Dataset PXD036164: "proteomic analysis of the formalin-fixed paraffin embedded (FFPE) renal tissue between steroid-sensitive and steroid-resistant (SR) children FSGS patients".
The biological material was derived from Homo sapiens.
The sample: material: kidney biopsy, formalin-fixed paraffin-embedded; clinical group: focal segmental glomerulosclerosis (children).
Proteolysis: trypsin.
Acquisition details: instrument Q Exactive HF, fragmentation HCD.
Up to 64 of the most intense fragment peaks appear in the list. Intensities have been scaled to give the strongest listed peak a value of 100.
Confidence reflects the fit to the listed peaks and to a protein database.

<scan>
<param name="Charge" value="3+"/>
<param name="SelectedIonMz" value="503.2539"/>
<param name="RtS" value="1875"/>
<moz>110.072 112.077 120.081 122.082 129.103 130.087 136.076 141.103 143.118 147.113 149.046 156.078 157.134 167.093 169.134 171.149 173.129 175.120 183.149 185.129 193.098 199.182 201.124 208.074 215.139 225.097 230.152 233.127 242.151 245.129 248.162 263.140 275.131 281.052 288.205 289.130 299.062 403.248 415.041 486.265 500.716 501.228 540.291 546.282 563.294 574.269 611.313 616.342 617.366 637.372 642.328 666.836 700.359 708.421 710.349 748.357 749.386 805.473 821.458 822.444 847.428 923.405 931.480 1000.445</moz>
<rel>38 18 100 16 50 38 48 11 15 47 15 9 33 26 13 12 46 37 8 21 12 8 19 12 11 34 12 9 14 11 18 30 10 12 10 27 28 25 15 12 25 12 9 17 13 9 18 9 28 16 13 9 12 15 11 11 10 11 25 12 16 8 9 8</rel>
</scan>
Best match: SHSAH(cam)FFEFLTK, probability 85%
Theoretical neutral mass: 1506.7256 Da; Mass error: +9.5 ppm; Bond coverage: 6 of 11; Observed mass: 1506.740 Da; Order taken from the database: S1-H2, S3-A4, F6-E8, F9-L10
Fragment annotation: 110.072 -> imm. H, 120.081 -> imm. F, 129.103 -> y1-H2O, 130.087 -> y1-NH3, 147.113 -> y1, 225.097 -> b2, 230.152 -> y2-H2O, 248.162 -> y2, 289.130 -> b5^2, 500.716 -> b8^2, 563.294 -> y8^2, 642.328 -> y10^2, 931.480 -> y7, 1000.445 -> b8